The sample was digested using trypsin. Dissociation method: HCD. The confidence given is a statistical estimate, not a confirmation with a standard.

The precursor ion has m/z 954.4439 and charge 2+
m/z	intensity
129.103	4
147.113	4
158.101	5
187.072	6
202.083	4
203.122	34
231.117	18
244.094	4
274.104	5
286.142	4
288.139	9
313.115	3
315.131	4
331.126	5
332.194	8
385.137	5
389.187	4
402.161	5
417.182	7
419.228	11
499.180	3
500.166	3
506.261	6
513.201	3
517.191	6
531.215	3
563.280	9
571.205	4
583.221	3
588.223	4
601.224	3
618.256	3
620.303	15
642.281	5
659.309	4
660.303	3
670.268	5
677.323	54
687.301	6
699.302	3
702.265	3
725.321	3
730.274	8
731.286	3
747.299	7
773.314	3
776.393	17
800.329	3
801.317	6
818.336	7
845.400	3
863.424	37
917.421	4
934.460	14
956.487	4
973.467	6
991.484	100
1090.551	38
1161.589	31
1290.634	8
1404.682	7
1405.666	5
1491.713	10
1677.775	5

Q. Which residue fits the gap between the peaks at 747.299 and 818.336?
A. Spacing 71.037 -> alanine (A), residue mass 71.037.

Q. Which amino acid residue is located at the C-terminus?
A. K (lysine).

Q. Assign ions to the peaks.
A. 147.113 (y1 +K), 332.194 (y3 +GQ), 419.228 (y4 +S), 506.261 (y5 +S), 563.280 (y6 +G), 620.303 (y7 +G), 677.323 (y8 +G), 776.393 (y9 +V), 863.424 (y10 +S), 934.460 (y11 +A), 991.484 (y12 +G), 1090.551 (y13 +V), 1161.589 (y14 +A), 1290.634 (y15 +E), 1404.682 (y16 +N), 1491.713 (y17 +S), 1677.775 (y19 +GE), 231.117 (b2 +MV), 288.139 (b3 +G), 417.182 (b4 +E), 618.256 (b6 +SN), 747.299 (b7 +E), 818.336 (b8 +A), 129.103 (y1-H2O), 659.309 (y8-H2O), 660.303 (y8-NH3), 973.467 (y12-H2O), 601.224 (b6-NH3), 730.274 (b7-NH3), 800.329 (b8-H2O), 801.317 (b8-NH3), 203.122 (a2), 389.187 (a4), 187.072 (internal GE), 202.083 (internal SN), 244.094 (internal NE), 274.104 (internal GES), 286.142 (internal VGE), 313.115 (internal ESN-H2O), 315.131 (internal NEA), 331.126 (internal ESN), 402.161 (internal SNEA)

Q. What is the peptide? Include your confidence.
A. MVGESNEAVGASVGGGSSGQK
Posterior probability: 99%

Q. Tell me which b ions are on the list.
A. b2, b3, b4, b6, b7 and b8.

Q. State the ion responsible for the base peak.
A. The peak at m/z 991.484 comes from y12, that is, the last 12 residues (GASVGGGSSGQK), charge 1+.

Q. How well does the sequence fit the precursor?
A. m/z (calc) = 954.4418; error = +2.2 ppm.

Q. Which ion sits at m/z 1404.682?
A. The peak at m/z 1404.682 is the ion y16, which here means the last 16 residues (NEAVGASVGGGSSGQK), charge 1+.